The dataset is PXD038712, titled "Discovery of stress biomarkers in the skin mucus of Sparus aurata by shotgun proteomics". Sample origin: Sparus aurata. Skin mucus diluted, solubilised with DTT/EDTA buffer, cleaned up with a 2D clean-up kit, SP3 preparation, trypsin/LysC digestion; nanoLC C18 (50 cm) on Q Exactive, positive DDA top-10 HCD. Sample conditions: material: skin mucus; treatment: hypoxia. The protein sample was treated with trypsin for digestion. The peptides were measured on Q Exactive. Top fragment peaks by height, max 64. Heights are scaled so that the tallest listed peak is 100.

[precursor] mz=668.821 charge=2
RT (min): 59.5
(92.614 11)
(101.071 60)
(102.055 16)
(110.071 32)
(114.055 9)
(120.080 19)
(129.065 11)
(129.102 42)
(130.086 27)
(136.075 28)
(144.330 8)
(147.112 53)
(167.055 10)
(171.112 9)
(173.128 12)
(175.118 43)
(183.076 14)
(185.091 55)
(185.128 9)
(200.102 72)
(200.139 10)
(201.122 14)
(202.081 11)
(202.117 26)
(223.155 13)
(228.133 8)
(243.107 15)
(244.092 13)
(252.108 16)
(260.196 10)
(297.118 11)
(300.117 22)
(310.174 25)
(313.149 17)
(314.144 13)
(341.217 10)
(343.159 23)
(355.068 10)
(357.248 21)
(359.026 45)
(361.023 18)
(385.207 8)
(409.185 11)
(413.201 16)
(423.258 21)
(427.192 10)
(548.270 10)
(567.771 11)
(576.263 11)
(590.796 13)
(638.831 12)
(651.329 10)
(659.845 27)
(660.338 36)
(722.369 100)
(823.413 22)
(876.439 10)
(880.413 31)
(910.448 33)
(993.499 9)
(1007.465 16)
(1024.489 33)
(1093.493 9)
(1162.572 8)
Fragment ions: y1 (147.11), y2 (310.17), y3 (423.26), y6 (722.37), y7 (823.41), y8 (910.45), y9 (1024.49), b1 (114.06), b2 (185.09), b3 (313.15), b4 (427.19), y1-18 (129.10), y1-17 (130.09), y9-17 (1007.47), y10-18^2 (567.77), b4-18 (409.19), internal PSD (300.12), internal AQN (314.14), internal PSDL (413.20), internal PSDLY (576.26), imm(Q) (101.07), imm(Y) (136.08)
Assignment: [+42.0106]-AAQNSTPSDLYK
How sure: almost certain, 99%
Calculated monoisotopic mass: 1335.6307 Da
Share of listed intensity explained: 47%
Protein: Nucleolar and coiled-body phosphoprotein 1 (nolc1, A0A671YKV0)